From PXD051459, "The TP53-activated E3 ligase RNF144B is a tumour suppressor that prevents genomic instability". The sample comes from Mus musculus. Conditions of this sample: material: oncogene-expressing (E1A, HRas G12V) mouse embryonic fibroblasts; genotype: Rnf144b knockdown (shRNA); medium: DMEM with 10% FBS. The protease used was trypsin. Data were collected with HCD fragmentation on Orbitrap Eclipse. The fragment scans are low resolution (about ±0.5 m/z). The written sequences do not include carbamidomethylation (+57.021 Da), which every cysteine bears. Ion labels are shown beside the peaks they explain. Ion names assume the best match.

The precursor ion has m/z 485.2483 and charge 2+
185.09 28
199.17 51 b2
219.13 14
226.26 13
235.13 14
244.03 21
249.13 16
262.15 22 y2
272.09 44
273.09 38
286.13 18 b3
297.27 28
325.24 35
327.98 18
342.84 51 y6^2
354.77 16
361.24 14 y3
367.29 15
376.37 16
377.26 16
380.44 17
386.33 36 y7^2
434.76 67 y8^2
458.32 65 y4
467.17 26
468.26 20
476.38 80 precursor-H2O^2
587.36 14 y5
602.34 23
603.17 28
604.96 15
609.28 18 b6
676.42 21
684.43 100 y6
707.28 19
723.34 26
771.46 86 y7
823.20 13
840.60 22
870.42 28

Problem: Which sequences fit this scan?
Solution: TPSPEPVDK
ID confidence: near certain
Other possibilities: none